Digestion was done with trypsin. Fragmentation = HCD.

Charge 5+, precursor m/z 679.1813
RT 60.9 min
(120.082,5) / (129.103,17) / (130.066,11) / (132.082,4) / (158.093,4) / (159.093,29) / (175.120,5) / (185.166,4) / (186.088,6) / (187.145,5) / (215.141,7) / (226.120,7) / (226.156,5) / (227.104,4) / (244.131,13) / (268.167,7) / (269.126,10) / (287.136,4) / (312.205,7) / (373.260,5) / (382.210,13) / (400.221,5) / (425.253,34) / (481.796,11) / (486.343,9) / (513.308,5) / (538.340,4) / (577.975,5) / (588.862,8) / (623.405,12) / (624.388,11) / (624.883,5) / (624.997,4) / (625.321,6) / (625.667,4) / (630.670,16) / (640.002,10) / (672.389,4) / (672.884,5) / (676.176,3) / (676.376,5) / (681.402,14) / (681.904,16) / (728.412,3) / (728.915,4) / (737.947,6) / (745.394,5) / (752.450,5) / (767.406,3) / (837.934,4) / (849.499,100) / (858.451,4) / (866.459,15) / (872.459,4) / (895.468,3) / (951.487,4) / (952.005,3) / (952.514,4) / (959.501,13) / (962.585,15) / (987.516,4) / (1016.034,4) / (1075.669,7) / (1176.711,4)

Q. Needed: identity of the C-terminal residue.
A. Residue: arginine (R).

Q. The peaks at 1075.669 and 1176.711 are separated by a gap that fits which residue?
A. The gap comes to 101.042. The residue that fits is threonine (T), residue mass 101.048.

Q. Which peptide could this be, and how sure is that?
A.
* KDPKFEELQKVLM[Oxidation]EWINATLLPEHIVVR [very high]

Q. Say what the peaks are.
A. 849.499 (y_7), 425.253 (y_7^2), 159.093 (immonium W), 681.904 (y_12^2 iso1), 866.459 (b_14^2), 962.585 (y_8), 681.402 (y_12^2), 959.501 (b_15^2), 244.131 (b_2), 623.405 (y_5), 481.796 (y_8^2), 640.002 (b_15^3), 269.126 (internal NAT-H2O), 486.343 (y_4), 588.862 (y_10^2), 215.141 (internal TL), 226.120 (b_2-H2O), 312.205 (y_5^2), 1075.669 (y_9), 737.947 (y_13^2), 186.088 (internal NA), 175.120 (y_1), 187.145 (internal TL-CO), 752.450 (y_6), 226.156 (internal PK), 400.221 (internal INAT), 373.260 (y_3), 577.975 (b_14^3), 672.884 (y_12-NH3^2), 745.394 (b_6), 120.082 (immonium F), 227.104 (b_2-NH3), 1016.034 (b_16^2), 538.340 (y_9^2), 158.093 (y_1-NH3), 987.516 (b_8), 287.136 (internal NAT), 1176.711 (y_10), 728.915 (b_12^2 iso1), 728.412 (b_12^2)

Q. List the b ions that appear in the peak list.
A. b2, b6, b8, b12, b14, b15 and b16.

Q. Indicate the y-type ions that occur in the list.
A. y1, y3, y4, y5, y6, y7, y8, y9, y10, y12 and y13.

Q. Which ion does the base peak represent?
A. Assignment for m/z 849.499: y_7, i.e. the last 7 residues (PEHIVVR), charge 1+.

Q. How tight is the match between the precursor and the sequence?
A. Expected m/z 679.1748; deviation +9.6 ppm.